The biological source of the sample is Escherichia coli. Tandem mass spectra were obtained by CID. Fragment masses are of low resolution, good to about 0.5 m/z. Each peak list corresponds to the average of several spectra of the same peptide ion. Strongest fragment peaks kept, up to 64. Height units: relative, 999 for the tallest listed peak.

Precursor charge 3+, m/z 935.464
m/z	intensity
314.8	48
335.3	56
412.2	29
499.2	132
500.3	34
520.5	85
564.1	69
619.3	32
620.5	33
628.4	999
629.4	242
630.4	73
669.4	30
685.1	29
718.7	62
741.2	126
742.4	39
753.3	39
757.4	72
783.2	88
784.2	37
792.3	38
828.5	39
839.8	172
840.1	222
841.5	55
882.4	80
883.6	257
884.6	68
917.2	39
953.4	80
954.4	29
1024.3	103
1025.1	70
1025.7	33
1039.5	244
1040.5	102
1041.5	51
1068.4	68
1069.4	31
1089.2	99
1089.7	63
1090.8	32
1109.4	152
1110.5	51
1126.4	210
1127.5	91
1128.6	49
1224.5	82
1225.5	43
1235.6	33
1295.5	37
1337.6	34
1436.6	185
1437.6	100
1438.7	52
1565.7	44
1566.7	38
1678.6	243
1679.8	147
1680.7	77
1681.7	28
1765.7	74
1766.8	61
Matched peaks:
314.8 → y5++
520.5 → y9++
620.5 → y11++
628.4 → y5
629.4 → y5 isotope
669.4 → b13++
718.7 → b14++
753.3 → b7
757.4 → y6
783.2 → b15++
828.5 → y7
840.1 → b16++
882.4 → b8
883.6 → b17++
953.4 → b9
954.4 → b9 isotope
1024.3 → b20++
1039.5 → y9
1040.5 → y9 isotope
1089.2 → b21++
1109.4 → b11 or y10-NH3
1126.4 → y10
1127.5 → y10 isotope
1224.5 → b12
1225.5 → b12 isotope
1235.6 → b24++
1337.6 → b13
1436.6 → b14
1437.6 → b14 isotope
1565.7 → b15
1566.7 → b15 isotope
1678.6 → b16 or y15-NH3
1765.7 → b17
1766.8 → b17 isotope
Top candidate: E[Glu->pyro-Glu]ALEKAEEAGVDLVEISPNAEPPVC[Carbamidomethyl]R
Confidence in the match: confident, 99%
Monoisotopic mass: 2803.3698 Da
Intensity explained: 71%
Bonds covered: 13 of 25